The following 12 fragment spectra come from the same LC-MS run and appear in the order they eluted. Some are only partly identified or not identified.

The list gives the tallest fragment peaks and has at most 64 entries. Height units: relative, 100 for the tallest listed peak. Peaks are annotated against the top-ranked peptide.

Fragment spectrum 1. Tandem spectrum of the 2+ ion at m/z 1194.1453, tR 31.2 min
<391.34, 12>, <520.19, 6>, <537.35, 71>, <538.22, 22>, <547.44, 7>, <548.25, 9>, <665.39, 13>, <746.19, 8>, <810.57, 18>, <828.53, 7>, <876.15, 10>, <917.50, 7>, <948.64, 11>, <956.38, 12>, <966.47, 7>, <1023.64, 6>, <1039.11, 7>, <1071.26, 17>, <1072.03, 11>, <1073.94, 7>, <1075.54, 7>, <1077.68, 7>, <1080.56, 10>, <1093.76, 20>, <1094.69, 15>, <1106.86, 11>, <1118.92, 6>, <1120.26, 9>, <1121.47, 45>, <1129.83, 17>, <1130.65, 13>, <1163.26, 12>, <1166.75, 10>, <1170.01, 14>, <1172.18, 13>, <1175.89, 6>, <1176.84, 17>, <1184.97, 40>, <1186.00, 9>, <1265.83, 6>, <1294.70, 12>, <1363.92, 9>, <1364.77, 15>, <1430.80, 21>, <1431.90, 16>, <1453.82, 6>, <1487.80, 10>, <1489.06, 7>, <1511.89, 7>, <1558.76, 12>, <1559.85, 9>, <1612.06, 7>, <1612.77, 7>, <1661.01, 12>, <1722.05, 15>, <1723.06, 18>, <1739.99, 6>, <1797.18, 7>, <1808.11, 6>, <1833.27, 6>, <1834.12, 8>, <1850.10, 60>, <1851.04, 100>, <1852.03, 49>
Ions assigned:
m/z 537.35: y(5)
m/z 665.39: y(6) +K
m/z 828.53: y(7) +Y
m/z 956.38: y(9) +GA
m/z 1093.76: y(10) +H
m/z 1364.77: y(13) +GN[Deamidated]V
m/z 1511.89: y(14) +F
m/z 1612.77: y(15) +T
m/z 1797.18: y(17) +AL
m/z 1023.64: b(9)
m/z 1080.56: b(10) +G
m/z 1294.70: b(12) +N[Deamidated]V
m/z 1489.06: b(14) +HG
m/z 1723.06: b(16) +AY
m/z 1851.04: b(17) +K
m/z 1121.47: b(21)++
m/z 810.57: y(7)-H2O
m/z 1075.54: y(10)-H2O
m/z 1175.89: y(11)-NH3
m/z 1184.97: prec-H2O++
m/z 538.22: y(5) isotope
m/z 1094.69: y(10) isotope
m/z 1852.03: b(17) isotope
Candidate sequences:
- GRYITALTFGN[Deamidated]VHGAYKPGHVK, strong
- GRYITALTFGNVHGAYKPGHVK at M+1, very weak

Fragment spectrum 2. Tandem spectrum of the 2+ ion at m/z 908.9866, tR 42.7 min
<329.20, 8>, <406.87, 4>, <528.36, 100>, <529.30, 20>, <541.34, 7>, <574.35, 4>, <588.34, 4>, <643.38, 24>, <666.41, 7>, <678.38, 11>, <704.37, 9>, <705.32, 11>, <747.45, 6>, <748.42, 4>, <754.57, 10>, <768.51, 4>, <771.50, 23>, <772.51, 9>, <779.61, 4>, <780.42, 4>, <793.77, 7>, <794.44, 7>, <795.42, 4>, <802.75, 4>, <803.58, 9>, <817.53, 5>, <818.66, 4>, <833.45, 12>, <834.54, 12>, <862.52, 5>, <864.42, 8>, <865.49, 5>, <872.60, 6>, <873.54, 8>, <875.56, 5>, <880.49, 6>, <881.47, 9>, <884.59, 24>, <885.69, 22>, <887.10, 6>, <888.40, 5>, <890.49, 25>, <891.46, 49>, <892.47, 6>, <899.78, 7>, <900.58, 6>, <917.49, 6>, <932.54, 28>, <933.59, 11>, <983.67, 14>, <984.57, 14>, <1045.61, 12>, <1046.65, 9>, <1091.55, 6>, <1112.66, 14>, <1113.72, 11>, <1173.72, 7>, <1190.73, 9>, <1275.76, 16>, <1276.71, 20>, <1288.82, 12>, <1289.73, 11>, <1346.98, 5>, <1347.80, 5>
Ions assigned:
m/z 528.36: y(4)
m/z 643.38: y(5) +D
m/z 771.50: y(6) +Q
m/z 884.59: y(7) +L
m/z 983.67: y(8) +V
m/z 1112.66: y(9) +E
m/z 1275.76: y(10) +Y
m/z 541.34: b(5)
m/z 704.37: b(6) +Y
m/z 833.45: b(7) +E
m/z 932.54: b(8) +V
m/z 1045.61: b(9) +L
m/z 1173.72: b(10) +Q
m/z 1288.82: b(11) +D
m/z 529.30: y(4) isotope
m/z 772.51: y(6) isotope
m/z 933.59: b(8) isotope
m/z 1046.65: b(9) isotope
m/z 1113.72: y(9) isotope
m/z 1289.73: b(11) isotope
Candidate sequences:
- LVQEAYEVLQDPQKR at M+1, very strong

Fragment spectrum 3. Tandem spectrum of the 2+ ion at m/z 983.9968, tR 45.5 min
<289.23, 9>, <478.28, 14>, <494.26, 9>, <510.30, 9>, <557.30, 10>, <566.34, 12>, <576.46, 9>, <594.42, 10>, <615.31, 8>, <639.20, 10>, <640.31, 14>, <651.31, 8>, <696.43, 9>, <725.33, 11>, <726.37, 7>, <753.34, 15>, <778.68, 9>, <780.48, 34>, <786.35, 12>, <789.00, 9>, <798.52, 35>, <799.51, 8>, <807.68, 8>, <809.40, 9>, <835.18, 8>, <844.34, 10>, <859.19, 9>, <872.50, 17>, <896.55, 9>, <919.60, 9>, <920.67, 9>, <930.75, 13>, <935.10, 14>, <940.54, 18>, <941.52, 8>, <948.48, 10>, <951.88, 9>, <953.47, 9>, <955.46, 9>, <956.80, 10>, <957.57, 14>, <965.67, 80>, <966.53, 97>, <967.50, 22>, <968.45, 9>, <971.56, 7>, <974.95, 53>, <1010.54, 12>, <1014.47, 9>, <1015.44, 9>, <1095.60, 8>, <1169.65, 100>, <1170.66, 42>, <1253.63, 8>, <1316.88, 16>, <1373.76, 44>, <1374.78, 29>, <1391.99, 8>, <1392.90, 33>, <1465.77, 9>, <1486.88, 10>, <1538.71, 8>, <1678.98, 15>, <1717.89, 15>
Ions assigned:
m/z 289.23: y(2) +NR
m/z 640.31: y(5) +HVN[Deamidated]
m/z 872.50: y(7) +TM
m/z 971.56: y(8) +V
m/z 1169.65: y(10) +PT
m/z 1373.76: y(12) +GF
m/z 1486.88: y(13) +L
m/z 859.19: y(15)++ +TE
m/z 594.42: b(5)
m/z 651.31: b(6) +G
m/z 798.52: b(7) +F
m/z 1095.60: b(10) +PTV
m/z 1678.98: b(15)
m/z 753.34: y(6)-H2O
m/z 780.48: b(7)-H2O
m/z 566.34: a(5)
m/z 576.46: b(5)-H2O or y(10)-H2O++
m/z 974.95: prec-H2O++
m/z 799.51: b(7) isotope
m/z 1170.66: y(10) isotope
m/z 1374.78: y(12) isotope
Candidate sequences:
- LHTELGFPTVTMHVN[Deamidated]NR, strong
- LHTELGFPTVTMHVNN[Deamidated]R, very weak

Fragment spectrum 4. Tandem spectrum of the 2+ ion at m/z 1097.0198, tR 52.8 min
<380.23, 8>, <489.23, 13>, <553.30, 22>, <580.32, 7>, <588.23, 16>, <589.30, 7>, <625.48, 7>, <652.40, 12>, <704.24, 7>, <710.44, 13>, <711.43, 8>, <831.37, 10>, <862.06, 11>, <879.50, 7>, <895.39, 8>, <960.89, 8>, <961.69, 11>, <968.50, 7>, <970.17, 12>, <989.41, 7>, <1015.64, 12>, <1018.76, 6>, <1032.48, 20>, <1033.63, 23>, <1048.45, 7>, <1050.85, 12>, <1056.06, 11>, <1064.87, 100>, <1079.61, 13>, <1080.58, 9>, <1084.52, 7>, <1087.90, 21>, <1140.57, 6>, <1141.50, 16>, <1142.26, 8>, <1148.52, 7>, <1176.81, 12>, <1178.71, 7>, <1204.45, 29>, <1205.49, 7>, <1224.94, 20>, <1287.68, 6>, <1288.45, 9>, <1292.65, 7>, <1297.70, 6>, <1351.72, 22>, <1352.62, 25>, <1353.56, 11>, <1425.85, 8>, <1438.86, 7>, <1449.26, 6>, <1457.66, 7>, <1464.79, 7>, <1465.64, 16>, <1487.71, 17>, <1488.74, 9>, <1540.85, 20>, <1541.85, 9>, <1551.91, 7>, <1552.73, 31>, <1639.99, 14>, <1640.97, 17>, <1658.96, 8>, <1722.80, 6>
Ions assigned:
m/z 553.30: y(4)
m/z 652.40: y(5) +V
m/z 895.39: y(7) +QD
m/z 1032.48: y(8) +H
m/z 1204.45: y(10) +GD
m/z 1351.72: y(11) +F
m/z 1464.79: y(12) +I
m/z 1551.91: y(13) +S
m/z 1297.70: b(13)
m/z 1425.85: b(14) +Q
m/z 1540.85: b(15) +D
m/z 1639.99: b(16) +V
m/z 1015.64: y(8)-NH3
m/z 710.44: b(8)-H2O
m/z 1087.90: prec-H2O++
m/z 1205.49: y(10) isotope
m/z 1541.85: b(15) isotope
m/z 1640.97: b(16) isotope
Candidate sequences:
- SLAAQGLSIFGDHQDVM[Oxidation]AC[Carbamidomethyl]R at M+1, very strong

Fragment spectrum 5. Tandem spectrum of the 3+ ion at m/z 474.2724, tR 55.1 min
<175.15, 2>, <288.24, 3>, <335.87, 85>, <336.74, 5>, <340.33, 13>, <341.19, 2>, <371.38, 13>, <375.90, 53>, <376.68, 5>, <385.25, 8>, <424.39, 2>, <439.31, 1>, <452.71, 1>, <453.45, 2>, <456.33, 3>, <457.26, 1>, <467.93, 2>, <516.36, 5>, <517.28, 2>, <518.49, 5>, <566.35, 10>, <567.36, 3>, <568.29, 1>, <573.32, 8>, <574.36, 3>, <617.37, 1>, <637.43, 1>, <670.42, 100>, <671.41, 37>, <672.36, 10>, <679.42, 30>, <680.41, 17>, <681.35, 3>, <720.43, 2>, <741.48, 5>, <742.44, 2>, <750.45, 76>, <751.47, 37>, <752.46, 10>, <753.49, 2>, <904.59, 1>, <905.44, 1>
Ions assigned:
m/z 288.24: y(2) +IR
m/z 385.25: y(3) +P
m/z 516.36: y(4) +M
m/z 573.32: y(5) +G
m/z 670.42: y(6) +P
m/z 335.87: y(6)++
m/z 741.48: y(7) +A
m/z 371.38: y(7)++
m/z 566.35: b(5)
m/z 679.42: b(6) +L
m/z 340.33: b(6)++
m/z 750.45: b(7) +A
m/z 375.90: b(7)++
m/z 424.39: b(8)++ +P
m/z 518.49: b(10)++ +GM
m/z 517.28: y(4) isotope
m/z 567.36: b(5) isotope
m/z 574.36: y(5) isotope
m/z 671.41: y(6) isotope
m/z 680.41: b(6) isotope
m/z 742.44: y(7) isotope
m/z 751.47: b(7) isotope
Candidate sequences:
- HLMAILAPGMPIR at M+1, very strong

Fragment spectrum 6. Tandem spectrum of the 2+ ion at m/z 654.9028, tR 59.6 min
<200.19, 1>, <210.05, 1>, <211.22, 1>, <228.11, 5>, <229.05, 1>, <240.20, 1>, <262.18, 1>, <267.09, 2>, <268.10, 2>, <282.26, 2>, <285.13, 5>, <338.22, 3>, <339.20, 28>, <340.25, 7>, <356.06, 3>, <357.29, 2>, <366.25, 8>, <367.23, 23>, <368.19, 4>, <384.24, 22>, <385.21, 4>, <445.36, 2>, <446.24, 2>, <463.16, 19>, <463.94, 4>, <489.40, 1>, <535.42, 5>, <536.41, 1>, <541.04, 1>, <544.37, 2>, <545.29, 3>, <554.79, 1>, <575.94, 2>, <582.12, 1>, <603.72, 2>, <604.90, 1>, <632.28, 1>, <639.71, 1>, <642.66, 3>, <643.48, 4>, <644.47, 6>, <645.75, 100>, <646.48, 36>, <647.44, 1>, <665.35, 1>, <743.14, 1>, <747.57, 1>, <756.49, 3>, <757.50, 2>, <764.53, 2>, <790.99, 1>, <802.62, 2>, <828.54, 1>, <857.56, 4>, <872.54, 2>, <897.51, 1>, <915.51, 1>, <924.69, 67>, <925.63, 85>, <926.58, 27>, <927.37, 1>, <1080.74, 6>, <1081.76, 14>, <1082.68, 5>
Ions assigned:
m/z 545.29: y(5)
m/z 644.47: y(6) +V
m/z 925.63: y(9) +PAI
m/z 1081.76: y(11) +GV
m/z 228.11: b(2) +QV
m/z 285.13: b(3) +G
m/z 384.24: b(4) +V
m/z 366.25: b(4)-H2O
m/z 367.23: b(4)-NH3
m/z 535.42: b(6)-NH3
m/z 463.16: b(5)-H2O or y(9)++
m/z 645.75: prec-H2O++
m/z 368.19: b(4)-NH3 isotope
m/z 385.21: b(4) isotope
m/z 536.41: b(6)-NH3 isotope
m/z 926.58: y(9) isotope
m/z 1082.68: y(11) isotope
Candidate sequences:
- QVGVPAIVVALN[Deamidated]K, very strong

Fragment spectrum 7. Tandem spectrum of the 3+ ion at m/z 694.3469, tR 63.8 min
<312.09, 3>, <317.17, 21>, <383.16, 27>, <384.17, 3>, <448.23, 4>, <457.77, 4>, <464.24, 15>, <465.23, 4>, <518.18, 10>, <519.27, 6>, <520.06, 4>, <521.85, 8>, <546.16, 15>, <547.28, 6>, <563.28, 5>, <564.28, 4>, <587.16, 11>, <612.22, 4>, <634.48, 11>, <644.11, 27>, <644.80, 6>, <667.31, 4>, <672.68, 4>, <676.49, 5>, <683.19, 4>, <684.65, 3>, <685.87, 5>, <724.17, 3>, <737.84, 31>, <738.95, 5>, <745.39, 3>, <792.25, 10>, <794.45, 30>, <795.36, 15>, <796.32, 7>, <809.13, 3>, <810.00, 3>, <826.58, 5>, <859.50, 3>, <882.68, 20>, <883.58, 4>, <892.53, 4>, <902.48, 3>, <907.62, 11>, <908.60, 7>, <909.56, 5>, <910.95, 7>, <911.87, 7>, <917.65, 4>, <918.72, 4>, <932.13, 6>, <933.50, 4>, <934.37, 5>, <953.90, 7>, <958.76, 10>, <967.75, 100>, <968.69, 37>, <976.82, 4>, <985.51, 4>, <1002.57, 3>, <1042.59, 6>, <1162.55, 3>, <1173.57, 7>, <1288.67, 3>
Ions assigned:
m/z 317.17: y(3) +GLK
m/z 464.24: y(4) +M[Oxidation]
m/z 563.28: y(5) +V
m/z 634.48: y(6) +A
m/z 794.45: y(7) +C[Carbamidomethyl]
m/z 907.62: y(8) +I
m/z 985.51: b(9)
m/z 1042.59: b(10) +G
m/z 521.85: b(10)++
m/z 1173.57: b(11) +M
m/z 587.16: b(11)++
m/z 644.11: b(12)++ +I
m/z 809.13: b(15)++ +C[Carbamidomethyl]AV
m/z 882.68: b(16)++ +M[Oxidation]
m/z 910.95: b(17)++ +G
m/z 967.75: b(18)++ +L
m/z 958.76: b(18)-H2O++
m/z 465.23: y(4) isotope
m/z 795.36: y(7) isotope
m/z 908.60: y(8) isotope
Candidate sequences:
- REEISEIGAGMIC[Carbamidomethyl]AVM[Oxidation]GLK at M+1, very strong

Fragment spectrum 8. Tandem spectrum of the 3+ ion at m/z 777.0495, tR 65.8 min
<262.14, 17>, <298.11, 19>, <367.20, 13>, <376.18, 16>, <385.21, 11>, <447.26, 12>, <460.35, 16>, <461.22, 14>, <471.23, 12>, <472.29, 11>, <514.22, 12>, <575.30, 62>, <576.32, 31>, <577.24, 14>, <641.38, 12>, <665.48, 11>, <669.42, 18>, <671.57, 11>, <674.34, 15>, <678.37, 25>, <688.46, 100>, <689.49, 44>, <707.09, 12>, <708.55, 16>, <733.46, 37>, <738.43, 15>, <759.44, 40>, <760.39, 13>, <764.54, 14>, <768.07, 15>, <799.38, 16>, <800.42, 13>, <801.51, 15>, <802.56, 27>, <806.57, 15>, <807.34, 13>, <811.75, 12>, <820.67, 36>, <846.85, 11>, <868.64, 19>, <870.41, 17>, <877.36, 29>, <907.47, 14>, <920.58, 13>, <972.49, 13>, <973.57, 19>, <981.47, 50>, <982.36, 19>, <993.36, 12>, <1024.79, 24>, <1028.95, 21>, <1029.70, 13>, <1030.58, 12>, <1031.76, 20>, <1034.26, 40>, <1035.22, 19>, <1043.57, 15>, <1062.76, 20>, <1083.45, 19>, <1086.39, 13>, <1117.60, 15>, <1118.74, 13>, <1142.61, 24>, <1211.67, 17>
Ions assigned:
m/z 262.14: y(2) +SR
m/z 460.35: y(4) +VV
m/z 575.30: y(5) +D
m/z 688.46: y(6) +L
m/z 801.51: y(7) +L
m/z 973.57: y(9) +GD
m/z 1030.58: y(10) +G
m/z 1117.60: y(11) +S
m/z 674.34: y(13)++ +TQ[Deamidated]
m/z 972.49: y(18)++
m/z 1028.95: y(19)++ +L
m/z 385.21: b(4)
m/z 514.22: b(5) +E
m/z 981.47: b(9)
m/z 1211.67: b(11) +TQ[Deamidated]
m/z 678.37: b(13)++ +SG
m/z 707.09: b(14)++ +G
m/z 764.54: b(15)++ +D
m/z 820.67: b(16)++ +L
m/z 877.36: b(17)++ +L
m/z 1034.26: b(20)++ +DVV
m/z 367.20: b(4)-H2O
m/z 669.42: b(13)-H2O++
m/z 738.43: b(7) or y(21)+++
m/z 576.32: y(5) isotope
m/z 689.49: y(6) isotope
m/z 982.36: b(9) isotope
Candidate sequences:
- DGVLESHGWTQ[Deamidated]SGGDLLDVVSR at M+1, strong

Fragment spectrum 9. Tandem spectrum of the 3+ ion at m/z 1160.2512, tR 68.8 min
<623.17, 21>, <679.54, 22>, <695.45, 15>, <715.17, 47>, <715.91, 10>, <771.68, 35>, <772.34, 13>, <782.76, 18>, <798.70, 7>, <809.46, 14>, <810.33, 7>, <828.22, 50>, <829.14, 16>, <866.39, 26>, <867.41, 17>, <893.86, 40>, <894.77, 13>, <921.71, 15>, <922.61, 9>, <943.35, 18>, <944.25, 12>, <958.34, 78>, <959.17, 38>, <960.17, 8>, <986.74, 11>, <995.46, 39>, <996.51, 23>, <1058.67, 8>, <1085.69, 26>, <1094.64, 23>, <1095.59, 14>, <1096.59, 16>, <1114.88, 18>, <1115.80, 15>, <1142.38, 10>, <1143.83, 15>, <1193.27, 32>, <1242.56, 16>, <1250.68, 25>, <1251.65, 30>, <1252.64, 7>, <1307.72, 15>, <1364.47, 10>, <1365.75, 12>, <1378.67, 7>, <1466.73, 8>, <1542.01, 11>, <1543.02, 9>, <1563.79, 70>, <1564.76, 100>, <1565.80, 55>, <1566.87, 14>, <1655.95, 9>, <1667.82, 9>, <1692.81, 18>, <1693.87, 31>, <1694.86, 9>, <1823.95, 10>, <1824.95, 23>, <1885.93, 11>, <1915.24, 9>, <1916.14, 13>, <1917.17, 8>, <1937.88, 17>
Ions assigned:
m/z 809.46: y(7)
m/z 866.39: y(8) +G
m/z 995.46: y(9) +E
m/z 1094.64: y(10) +V
m/z 1250.68: y(12) +GV
m/z 1365.75: y(13) +D
m/z 1466.73: y(14) +T
m/z 1563.79: y(15) +P
m/z 1692.81: y(16) +E
m/z 1823.95: y(17) +M
m/z 695.45: b(7)
m/z 921.71: b(9) +LL
m/z 1058.67: b(10) +H
m/z 623.17: b(12)++ +AD
m/z 679.54: b(13)++ +L
m/z 715.17: b(14)++ +A
m/z 1542.01: b(15) +I
m/z 771.68: b(15)++
m/z 828.22: b(16)++ +L
m/z 893.86: b(17)++ +M
m/z 1915.24: b(18) +E
m/z 958.34: b(18)++
m/z 1114.88: b(21)++ +PTD
m/z 1242.56: b(24)++ +GVV
m/z 810.33: y(7) isotope
m/z 867.41: y(8) isotope
m/z 922.61: b(9) isotope
m/z 996.51: y(9) isotope
m/z 1095.59: y(10) isotope
m/z 1543.02: b(15) isotope
Candidate sequences:
- IAAARPDLLHADLAILMEPTDGVVEGGC[Carbamidomethyl]QGTMR at M+1, very strong

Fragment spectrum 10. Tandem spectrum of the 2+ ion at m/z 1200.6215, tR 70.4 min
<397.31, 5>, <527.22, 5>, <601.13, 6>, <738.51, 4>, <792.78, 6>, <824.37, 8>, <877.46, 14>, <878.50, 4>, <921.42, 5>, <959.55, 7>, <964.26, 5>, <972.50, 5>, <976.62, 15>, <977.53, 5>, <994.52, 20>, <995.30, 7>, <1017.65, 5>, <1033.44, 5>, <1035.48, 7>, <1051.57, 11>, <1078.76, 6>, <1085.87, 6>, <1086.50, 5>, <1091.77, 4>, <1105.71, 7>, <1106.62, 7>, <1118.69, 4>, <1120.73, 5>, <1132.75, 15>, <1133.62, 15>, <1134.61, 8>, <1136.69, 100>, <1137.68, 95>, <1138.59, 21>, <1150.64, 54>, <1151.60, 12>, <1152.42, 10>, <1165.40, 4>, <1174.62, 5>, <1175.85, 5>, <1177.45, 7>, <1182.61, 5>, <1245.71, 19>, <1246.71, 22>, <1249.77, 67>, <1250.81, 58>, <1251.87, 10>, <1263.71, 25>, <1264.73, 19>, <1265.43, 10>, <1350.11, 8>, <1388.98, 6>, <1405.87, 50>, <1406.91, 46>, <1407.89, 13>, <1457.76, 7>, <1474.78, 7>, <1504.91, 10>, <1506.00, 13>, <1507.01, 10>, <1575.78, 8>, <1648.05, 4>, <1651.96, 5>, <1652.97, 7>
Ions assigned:
m/z 1136.69: y(10)
m/z 1249.77: y(11) +L
m/z 1405.87: y(13) +GV
m/z 1504.91: y(14) +V
m/z 1651.96: y(15) +F
m/z 1085.87: y(20)++
m/z 994.52: b(10)
m/z 1051.57: b(11) +G
m/z 1150.64: b(12) +V
m/z 1263.71: b(13) +L
m/z 1474.78: b(15) +PN
m/z 1575.78: b(16) +T
m/z 1118.69: y(10)-H2O
m/z 397.31: b(5)-H2O
m/z 877.46: b(9)-H2O
m/z 976.62: b(10)-H2O
m/z 1132.75: b(12)-H2O
m/z 1245.71: b(13)-H2O
m/z 1246.71: b(13)-NH3
m/z 1457.76: b(15)-NH3
m/z 1151.60: b(12) isotope
m/z 1250.81: y(11) isotope
m/z 1264.73: b(13) isotope
m/z 1406.91: y(13) isotope
m/z 1652.97: y(15) isotope
Candidate sequences:
- SAAGQFGEFVGVLPNTSSNYLIK at M+1, strong

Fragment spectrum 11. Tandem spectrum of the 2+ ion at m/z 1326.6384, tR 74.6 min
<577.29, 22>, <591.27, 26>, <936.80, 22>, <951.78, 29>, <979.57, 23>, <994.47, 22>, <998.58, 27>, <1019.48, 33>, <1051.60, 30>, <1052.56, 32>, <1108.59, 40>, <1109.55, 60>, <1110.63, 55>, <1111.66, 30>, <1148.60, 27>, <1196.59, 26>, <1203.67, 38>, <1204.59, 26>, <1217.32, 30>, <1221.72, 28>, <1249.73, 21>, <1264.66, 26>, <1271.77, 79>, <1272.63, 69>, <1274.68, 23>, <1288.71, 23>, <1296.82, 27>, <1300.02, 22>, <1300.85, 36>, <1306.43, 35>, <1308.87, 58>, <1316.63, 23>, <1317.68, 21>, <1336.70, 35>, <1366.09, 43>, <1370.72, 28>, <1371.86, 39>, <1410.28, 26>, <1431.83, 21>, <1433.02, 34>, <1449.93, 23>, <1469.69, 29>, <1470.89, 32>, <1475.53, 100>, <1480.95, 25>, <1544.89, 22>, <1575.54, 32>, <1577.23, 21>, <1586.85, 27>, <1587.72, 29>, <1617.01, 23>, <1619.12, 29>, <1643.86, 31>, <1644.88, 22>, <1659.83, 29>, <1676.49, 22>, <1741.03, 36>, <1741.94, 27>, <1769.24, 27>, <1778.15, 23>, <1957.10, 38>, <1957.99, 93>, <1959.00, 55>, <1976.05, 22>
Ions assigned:
m/z 994.47: y(8)
m/z 1051.60: y(9) +G
m/z 1271.77: y(11) +GY
m/z 1370.72: y(12) +V
m/z 1469.69: y(13) +V
m/z 1617.01: y(14) +F
m/z 1957.10: y(17) +PNE
m/z 1196.59: y(10)-H2O
m/z 1264.66: b(11)-NH3
m/z 1272.63: y(11) isotope
Candidate sequences:
- YVGFDIPNEFVVGYGLDYAGHYR at M+1, moderate
- YVGFDIPN[Deamidated]EFVVGYGLDYAGHYR, very weak

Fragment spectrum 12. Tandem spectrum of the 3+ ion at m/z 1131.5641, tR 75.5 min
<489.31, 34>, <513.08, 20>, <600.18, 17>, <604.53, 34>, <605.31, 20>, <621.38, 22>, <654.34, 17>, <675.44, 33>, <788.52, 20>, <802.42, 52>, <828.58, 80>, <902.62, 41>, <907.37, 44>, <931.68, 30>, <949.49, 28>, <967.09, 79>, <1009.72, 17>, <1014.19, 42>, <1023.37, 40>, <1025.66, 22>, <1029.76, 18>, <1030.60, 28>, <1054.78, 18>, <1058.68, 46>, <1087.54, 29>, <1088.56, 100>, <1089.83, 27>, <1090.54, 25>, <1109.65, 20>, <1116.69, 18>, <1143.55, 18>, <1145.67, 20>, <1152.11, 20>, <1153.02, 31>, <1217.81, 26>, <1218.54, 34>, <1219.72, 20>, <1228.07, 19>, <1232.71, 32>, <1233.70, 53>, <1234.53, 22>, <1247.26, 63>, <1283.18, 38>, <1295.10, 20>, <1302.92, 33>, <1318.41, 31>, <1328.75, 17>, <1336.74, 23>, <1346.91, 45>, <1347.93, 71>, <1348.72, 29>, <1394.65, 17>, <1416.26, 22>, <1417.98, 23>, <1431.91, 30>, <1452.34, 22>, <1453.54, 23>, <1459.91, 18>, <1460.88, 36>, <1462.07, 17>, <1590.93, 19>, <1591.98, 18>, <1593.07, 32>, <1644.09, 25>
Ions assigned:
m/z 489.31: y(5)
m/z 604.53: y(6) +D
m/z 675.44: y(7) +A
m/z 788.52: y(8) +L
m/z 902.62: y(9) +N
m/z 1217.81: y(11) +EW
m/z 1346.91: y(12) +E
m/z 1459.91: y(13) +I
m/z 1590.93: y(14) +M
m/z 1014.19: y(18)++
m/z 1283.18: y(24)++
m/z 1054.78: y(30)+++
m/z 967.09: b(19)++
m/z 1023.37: b(20)++ +I
m/z 1153.02: b(22)++ +EE
m/z 1302.92: b(24)++ +WN
m/z 1394.65: b(26)++ +LA
m/z 1452.34: b(27)++ +D
m/z 1328.75: y(12)-H2O
m/z 1145.67: b(12)-H2O
m/z 1232.71: b(13)-H2O
m/z 1591.98: y(14) isotope
Candidate sequences:
- ETLEVIAAAHGASDHVAQ[Deamidated]MIEEWNLADIAGTK at M+1, weak
- ETLEVIAAAHGASDHVAQMIEEWNLADIAGTK at M+2, very weak
- ETLEVIAAAHGASDHVAQMIEEWN[Deamidated]LADIAGTK at M+1, very weak

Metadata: The origin of the sample is Cutibacterium granulosum DSM 20700. Enzymatic digestion was performed using trypsin. Spectra from Orbitrap Fusion Lumos, fragmentation method CID. Expect fragment mass errors of up to 0.5 m/z.